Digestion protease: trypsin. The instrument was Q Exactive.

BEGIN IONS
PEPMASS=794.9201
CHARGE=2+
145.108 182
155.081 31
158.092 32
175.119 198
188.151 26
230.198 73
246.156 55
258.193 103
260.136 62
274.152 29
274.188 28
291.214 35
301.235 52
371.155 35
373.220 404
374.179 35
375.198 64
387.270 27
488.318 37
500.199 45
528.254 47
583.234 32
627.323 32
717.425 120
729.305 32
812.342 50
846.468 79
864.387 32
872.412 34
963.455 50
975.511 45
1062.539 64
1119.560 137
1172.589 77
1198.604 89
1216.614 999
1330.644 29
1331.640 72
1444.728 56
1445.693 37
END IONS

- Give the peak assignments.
  175.119: y1 +R; 274.188: y2 +V; 387.270: y3 +L; 488.318: y4 +T; 717.425: y6 +TQ; 846.468: y7 +E; 975.511: y8 +E; 1062.539: y9 +S; 1119.560: y10 +G; 1216.614: y11 +P; 1331.640: y12 +D; 258.193: b1 +(+144.10)-L; 373.220: b2 +D; 872.412: b7; 158.092: y1-17; 1198.604: y11-18; 230.198: a1; 155.081: int. PG; 371.155: int. PGSE; 500.199: int. PGSEE; 145.108: tag ion

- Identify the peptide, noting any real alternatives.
  (+144.10)-LDPGSEETQTLVR (99%)

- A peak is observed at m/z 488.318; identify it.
  m/z 488.318 represents y4, namely the last 4 residues (TLVR), charge 1+.

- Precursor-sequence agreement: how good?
  The computed m/z is 794.9186; the error is therefore +1.9 ppm.

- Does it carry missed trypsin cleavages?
  Missed cleavages: none.

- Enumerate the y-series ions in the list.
  y1, y2, y3, y4, y6, y7, y8, y9, y10, y11 and y12.